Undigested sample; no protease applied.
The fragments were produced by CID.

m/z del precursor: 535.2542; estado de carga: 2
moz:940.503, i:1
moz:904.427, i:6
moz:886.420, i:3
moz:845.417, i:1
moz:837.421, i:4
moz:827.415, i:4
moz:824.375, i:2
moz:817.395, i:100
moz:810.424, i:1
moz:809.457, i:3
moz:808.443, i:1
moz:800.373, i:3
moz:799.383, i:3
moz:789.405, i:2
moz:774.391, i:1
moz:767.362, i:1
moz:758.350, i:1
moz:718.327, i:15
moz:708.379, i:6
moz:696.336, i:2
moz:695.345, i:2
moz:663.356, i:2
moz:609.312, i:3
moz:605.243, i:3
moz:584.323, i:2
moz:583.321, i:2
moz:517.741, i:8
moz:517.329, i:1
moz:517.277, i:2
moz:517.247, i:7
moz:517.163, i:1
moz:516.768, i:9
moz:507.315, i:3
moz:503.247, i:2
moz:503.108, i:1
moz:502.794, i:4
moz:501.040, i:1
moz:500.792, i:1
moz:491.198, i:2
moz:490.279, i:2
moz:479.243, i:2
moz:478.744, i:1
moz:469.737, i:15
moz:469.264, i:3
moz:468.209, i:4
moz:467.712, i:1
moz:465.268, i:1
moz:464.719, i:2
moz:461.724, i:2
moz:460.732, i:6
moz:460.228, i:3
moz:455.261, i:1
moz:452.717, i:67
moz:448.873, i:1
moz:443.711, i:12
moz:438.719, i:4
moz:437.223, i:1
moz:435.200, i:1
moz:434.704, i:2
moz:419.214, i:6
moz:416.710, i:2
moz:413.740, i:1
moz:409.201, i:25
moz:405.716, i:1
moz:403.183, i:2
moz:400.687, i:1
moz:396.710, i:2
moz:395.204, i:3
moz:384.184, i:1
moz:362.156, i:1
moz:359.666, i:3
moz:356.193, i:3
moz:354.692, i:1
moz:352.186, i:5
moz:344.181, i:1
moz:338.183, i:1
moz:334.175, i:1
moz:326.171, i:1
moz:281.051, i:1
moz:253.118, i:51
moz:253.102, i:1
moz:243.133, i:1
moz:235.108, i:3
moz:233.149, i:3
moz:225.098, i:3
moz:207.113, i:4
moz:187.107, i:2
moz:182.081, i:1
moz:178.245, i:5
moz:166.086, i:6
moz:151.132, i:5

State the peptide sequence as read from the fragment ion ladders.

Precursor m/z 535.2542 at 2+ works out to 1068.494 Da neutral mass.

y-ion ladder, read starting at the C-terminus, from H2O plus a proton (19.018):
y1 166.086: +147.068 = F
y2 253.118: +87.032 = S
y3 352.186: +99.068 = V
y4 465.268: +113.082 = L/I
y(n) 845.417: +380.149 = residues left unassigned
Subtract the last y ion from the whole peptide (MH+): 224.08 = a gap that fits H + S (order open)

With a proton (1.007) as the starting point, the b ladder from the N-terminus reads:
b2 225.098: +224.091 = a gap that fits H + S (order open)
b3 362.156: +137.058 = H
b4 491.198: +129.042 = E
b5 605.243: +114.045 = N
b6 718.327: +113.084 = L/I
b7 817.395: +99.068 = V
b8 904.427: +87.032 = S
The gap from the last b ion to the whole peptide (MH+, less water) is 147.06, which corresponds to F

What the steps support is [224.091]HENLVSF; they leave the rest open. L = Leu or Ile.

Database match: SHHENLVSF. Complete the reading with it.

- SH: calculated 224.091, observed 224.091
The whole peptide comes to 1068.499 Da, against 1068.494 measured.

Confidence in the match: almost certain, 99%
Peak annotations: 817.395 is b(7) | 452.717 is b(8) 2+ | 253.118 is y(2) | 409.201 is b(7) 2+ | 718.327 is b(6) | 443.711 is b(8)-H2O 2+ | 166.086 is y(1) | 904.427 is b(8) | 352.186 is y(3) | 605.243 is b(5) | 886.420 is b(8)-H2O | 235.108 is y(2)-H2O | 359.666 is b(6) 2+ | 225.098 is b(2) | 800.373 is b(7)-NH3 | 799.383 is b(7)-H2O | 789.405 is a(7) | 187.107 is internal VS | 491.198 is b(4) | 845.417 is y(7) | 400.687 is b(7)-NH3 2+ | 465.268 is y(4) | 362.156 is b(3) | 334.175 is y(3)-H2O